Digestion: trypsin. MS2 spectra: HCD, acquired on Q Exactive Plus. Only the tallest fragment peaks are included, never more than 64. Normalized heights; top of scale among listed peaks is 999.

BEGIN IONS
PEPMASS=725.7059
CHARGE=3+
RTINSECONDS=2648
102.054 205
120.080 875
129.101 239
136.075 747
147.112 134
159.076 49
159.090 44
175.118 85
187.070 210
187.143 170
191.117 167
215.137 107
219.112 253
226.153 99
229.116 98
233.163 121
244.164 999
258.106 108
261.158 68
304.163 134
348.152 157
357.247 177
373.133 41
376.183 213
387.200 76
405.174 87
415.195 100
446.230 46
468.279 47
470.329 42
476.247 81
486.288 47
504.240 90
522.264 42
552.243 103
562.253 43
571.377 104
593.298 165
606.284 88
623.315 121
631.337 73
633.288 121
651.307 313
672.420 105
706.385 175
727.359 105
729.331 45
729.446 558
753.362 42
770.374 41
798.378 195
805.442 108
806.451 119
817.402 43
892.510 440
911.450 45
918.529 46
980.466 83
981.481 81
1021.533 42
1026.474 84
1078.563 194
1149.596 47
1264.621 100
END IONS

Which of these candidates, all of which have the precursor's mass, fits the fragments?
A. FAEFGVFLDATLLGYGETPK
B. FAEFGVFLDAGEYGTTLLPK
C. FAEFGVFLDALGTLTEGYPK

The answer is FAEFGVFLDAGEYGTTLLPK, option B.

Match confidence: confident
Peak assignments:
| m/z | ion |
|---|---|
| 102.054 | E immonium |
| 120.080 | F immonium |
| 129.101 | y1-H2O+ |
| 136.075 | Y immonium |
| 147.112 | y1+ |
| 159.076 | GT internal |
| 187.070 | DA internal |
| 187.143 | TL-CO internal |
| 191.117 | a2+ |
| 215.137 | TL internal |
| 219.112 | b2+ |
| 226.153 | y2-H2O+ |
| 229.116 | LD internal |
| 233.163 | FL-CO internal |
| 244.164 | y2+ |
| 258.106 | AGE internal |
| 261.158 | FL internal |
| 304.163 | FGV internal |
| 348.152 | b3+ |
| 357.247 | y3+ |
| 373.133 | DAGE internal |
| 376.183 | FLD internal |
| 405.174 | AEFG internal |
| 470.329 | y4+ |
| 552.243 | b5+ |
| 571.377 | y5+ |
| 623.315 | a6+ |
| 633.288 | b6-H2O+ |
| 651.307 | b6+ |
| 672.420 | y6+ |
| 729.446 | y7+ |
| 798.378 | b7+ |
| 892.510 | y8+ |
| 911.450 | b8+ |
| 1021.533 | y9+ |
| 1026.474 | b9+ |
| 1078.563 | y10+ |
| 1149.596 | y11+ |
| 1264.621 | y12+ |